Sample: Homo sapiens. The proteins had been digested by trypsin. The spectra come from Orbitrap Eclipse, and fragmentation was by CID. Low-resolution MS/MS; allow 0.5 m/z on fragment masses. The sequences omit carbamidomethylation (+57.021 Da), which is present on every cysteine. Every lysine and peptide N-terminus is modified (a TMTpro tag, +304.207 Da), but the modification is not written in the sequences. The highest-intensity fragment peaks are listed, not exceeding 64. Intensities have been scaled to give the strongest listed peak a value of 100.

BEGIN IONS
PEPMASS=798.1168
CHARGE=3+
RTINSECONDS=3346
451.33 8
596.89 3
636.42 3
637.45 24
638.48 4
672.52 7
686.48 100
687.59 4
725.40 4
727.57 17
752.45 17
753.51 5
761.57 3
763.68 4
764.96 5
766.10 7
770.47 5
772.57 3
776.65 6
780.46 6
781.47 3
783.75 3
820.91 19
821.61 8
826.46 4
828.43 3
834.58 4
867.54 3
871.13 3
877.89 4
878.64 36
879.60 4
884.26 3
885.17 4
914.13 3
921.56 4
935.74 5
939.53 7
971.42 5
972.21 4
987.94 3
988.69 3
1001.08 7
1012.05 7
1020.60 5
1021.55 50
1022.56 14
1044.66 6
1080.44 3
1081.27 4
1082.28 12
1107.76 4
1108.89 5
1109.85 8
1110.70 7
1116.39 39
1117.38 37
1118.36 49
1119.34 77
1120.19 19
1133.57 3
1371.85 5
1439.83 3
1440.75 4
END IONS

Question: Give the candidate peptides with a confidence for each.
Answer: SMTTTIKPGDDWK [firm, 99%]

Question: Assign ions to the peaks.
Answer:
451.33	y1
637.45	y2
752.45	y3
867.54	y4
1021.55	y6
727.57	y7 2+
834.58	y9 2+
885.17	y10 2+
935.74	y11 2+
1001.08	y12 2+
725.40	b4
826.46	b5
939.53	b6
1371.85	b7
686.48	b7 2+
820.91	b10 2+
878.64	b11 2+
921.56	b6-H2O
638.48	y2 isotope
753.51	y3 isotope
1022.56	y6 isotope

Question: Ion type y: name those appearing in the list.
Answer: y1, y2, y3, y4, y6, y7, y9, y10, y11 and y12.

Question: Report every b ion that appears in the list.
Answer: b4, b5, b6, b7, b10 and b11.